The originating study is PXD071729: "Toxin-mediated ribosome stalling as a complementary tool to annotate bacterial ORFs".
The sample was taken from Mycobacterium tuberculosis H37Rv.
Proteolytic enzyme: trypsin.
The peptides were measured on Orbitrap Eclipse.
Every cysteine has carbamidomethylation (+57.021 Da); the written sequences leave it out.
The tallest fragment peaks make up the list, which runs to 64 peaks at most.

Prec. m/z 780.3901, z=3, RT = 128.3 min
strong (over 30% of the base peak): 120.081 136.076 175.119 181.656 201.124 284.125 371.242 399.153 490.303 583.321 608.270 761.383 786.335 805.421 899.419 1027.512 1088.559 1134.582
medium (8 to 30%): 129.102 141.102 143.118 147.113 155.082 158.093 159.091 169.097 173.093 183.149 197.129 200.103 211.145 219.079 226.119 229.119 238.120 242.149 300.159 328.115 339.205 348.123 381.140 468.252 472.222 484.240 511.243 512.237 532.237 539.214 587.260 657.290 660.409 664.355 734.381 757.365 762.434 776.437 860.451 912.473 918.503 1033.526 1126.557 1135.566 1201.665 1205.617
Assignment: M(ox)AELAPAGYTLATDLAEW(diox)LVR
Assignment confidence: 85%
Could also be: none close
Calculated monoisotopic mass: 2338.1515 Da
Precursor error: -1.3 ppm
Intensity explained: 24%
Bond coverage: 10 of 20
Protein's organism: Mycobacterium tuberculosis
Order not fixed by the main ion series: M1-A2, L4-A5, P6-L11, E17-V20
Peak identities: y(1) (175.119), y(5) (734.381), y(6) (805.421), y(7) (918.503), y(8) (1033.526), y(9) (1134.582), y(10) (1205.617), b(2) (219.079), b(3) (348.123), b(5) (532.237), y(1)-NH3 (158.093), b(2)-CH4SO (155.082), b(3)-CH4SO (284.125), int PAG (226.119), Imm-Y (136.076), Imm-W (159.091)